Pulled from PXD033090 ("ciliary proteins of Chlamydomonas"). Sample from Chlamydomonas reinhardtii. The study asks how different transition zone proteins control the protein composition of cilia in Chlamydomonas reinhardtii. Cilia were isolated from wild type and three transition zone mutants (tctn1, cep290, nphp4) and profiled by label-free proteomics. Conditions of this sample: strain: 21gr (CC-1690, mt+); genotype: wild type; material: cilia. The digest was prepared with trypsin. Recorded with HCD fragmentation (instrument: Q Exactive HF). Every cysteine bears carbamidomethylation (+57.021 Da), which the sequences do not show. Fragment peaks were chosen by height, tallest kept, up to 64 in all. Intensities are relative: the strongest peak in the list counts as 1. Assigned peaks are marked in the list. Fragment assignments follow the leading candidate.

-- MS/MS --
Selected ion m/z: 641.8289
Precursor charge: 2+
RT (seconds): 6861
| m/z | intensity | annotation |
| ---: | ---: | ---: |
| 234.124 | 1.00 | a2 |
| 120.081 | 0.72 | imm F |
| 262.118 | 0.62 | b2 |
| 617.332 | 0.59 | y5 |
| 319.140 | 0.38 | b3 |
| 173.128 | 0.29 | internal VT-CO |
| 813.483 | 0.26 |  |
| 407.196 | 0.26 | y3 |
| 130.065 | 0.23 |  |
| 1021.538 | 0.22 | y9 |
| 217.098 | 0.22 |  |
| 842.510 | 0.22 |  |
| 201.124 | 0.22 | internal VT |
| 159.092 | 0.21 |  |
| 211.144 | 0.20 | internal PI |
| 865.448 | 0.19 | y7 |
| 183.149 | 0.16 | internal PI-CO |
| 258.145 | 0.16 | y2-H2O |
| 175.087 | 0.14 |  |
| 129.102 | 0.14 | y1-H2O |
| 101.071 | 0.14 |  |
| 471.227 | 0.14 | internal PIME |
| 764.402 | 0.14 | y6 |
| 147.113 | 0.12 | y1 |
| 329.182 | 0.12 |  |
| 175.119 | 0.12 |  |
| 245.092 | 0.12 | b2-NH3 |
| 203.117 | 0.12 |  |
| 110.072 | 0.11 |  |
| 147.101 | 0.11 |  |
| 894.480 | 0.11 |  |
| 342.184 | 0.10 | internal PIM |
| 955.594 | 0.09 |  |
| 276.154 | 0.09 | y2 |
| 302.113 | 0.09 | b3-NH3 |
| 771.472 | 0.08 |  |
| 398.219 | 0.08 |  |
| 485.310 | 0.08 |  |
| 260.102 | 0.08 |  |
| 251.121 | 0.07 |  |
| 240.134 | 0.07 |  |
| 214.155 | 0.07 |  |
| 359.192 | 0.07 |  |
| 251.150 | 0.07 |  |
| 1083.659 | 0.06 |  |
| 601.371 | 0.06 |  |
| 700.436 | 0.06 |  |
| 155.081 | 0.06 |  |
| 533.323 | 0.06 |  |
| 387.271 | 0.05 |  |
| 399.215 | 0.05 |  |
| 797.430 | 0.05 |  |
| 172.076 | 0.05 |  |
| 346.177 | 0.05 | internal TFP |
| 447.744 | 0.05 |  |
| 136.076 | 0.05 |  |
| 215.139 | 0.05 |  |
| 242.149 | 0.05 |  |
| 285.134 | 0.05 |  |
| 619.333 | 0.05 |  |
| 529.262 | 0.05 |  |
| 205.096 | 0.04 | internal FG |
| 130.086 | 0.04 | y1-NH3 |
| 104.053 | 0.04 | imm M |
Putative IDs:
- NFGVTFPIMEK - 0.99
Monoisotopic mass: 1281.6427 Da
Neutral mass: 1281.643 Da